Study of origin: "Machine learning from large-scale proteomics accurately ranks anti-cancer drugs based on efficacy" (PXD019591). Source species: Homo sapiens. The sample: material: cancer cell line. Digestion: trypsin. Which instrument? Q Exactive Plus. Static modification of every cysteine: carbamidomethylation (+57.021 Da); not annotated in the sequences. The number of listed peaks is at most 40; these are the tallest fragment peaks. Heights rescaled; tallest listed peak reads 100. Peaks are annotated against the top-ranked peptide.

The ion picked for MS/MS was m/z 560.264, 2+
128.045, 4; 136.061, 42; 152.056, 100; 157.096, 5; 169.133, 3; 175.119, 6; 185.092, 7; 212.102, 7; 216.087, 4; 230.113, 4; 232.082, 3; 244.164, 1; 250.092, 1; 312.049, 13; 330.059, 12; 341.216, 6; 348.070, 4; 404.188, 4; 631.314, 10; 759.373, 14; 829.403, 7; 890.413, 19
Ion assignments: y_1 175.12, y_3 404.19, y_5 631.31, y_6 759.37, y_7 890.41, b_2 230.11, b_2-H2O 212.10
Proposed peptide: QTMQNLNDR [very strong]
PTMs: none | Monoisotopic mass: 1118.5139 Da | Explained intensity: 23% | Bond coverage: 5 of 8 | Organism: Homo sapiens | Observed mass: 1118.513 Da